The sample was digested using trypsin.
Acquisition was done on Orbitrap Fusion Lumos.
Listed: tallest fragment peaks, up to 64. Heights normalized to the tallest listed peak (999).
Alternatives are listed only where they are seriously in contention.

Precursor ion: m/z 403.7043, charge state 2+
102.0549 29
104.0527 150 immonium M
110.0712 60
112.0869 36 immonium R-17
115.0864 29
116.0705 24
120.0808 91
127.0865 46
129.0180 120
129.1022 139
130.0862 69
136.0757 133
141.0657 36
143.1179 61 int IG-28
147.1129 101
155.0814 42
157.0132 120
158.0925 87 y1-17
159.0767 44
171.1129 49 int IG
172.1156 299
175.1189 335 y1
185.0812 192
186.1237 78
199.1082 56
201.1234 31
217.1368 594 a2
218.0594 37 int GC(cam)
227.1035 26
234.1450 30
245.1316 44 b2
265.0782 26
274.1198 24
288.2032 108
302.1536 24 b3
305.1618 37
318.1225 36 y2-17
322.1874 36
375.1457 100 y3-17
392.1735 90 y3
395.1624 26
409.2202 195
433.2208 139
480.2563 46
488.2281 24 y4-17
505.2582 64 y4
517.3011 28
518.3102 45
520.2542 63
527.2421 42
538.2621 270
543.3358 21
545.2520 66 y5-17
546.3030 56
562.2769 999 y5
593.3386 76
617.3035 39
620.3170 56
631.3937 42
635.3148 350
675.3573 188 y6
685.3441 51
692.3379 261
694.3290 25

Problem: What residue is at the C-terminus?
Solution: R, arginine.

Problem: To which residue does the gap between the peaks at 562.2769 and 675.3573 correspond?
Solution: The step is 113.0804; leucine or isoleucine (L/I) has residue mass 113.0841 and matches it.

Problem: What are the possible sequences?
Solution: MIGLGC(cam)R - near certain, 99%

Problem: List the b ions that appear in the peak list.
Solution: b2 and b3.

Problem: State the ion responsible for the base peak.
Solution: Ion y5 is the peak at m/z 562.2769: the last 5 residues (GLGCR), charge 1+.